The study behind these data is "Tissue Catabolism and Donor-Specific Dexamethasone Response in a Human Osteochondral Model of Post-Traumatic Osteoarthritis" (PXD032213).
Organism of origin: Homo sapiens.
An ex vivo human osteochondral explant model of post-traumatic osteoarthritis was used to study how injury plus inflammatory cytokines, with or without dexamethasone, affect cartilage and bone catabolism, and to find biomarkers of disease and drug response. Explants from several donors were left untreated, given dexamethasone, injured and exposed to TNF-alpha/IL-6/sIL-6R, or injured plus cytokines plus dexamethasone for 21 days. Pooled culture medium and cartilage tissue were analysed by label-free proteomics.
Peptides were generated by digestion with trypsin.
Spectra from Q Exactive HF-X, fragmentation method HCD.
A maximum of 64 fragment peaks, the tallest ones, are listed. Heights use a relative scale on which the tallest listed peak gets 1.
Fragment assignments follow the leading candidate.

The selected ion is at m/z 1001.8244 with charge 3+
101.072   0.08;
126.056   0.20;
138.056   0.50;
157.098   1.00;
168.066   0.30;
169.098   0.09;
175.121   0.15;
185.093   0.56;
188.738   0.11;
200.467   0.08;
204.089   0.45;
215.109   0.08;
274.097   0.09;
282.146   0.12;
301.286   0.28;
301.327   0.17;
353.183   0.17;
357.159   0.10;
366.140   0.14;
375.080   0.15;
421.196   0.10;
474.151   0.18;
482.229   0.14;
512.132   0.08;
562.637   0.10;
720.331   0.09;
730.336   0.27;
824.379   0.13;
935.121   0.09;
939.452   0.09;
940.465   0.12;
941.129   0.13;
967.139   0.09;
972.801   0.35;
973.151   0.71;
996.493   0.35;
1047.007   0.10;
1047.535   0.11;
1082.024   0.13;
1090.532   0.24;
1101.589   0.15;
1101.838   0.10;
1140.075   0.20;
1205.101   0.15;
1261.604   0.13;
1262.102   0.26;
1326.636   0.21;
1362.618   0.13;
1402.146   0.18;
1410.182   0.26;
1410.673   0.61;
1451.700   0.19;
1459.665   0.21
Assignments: 175.121 [y1] | 1451.700 [y12] | 996.493 [y17++] | 1047.007 [y18++] | 1090.532 [y19++] | 1140.075 [y20++] | 1261.604 [y22++] | 1410.182 [y25++] | 972.801 [y26+++] | 185.093 [b2] | 282.146 [b3] | 353.183 [b4] | 482.229 [b5] | 824.379 [b8] | 939.452 [y16-NH3++] | 1082.024 [y19-NH3++] | 157.098 [a2] | 357.159 [internal PMQ] | 101.072 [immonium Q] | 1262.102 [y22++ M+1] | 1410.673 [y25++ M+1]
Possible sequences:
  SPPAENEVSTPMQALTTNKDDDNILFR - probable
PTMs: none
Formula: C127H203N35O47S
Monoisotopic mass: 3002.4291 Da
Intensity explained: 48%
From protein: Interleukin-6 receptor subunit alpha (IL6R, P08887)
Location: 320-346
Residues the ladder does not order: N6-E7, P11-L15, T16-F26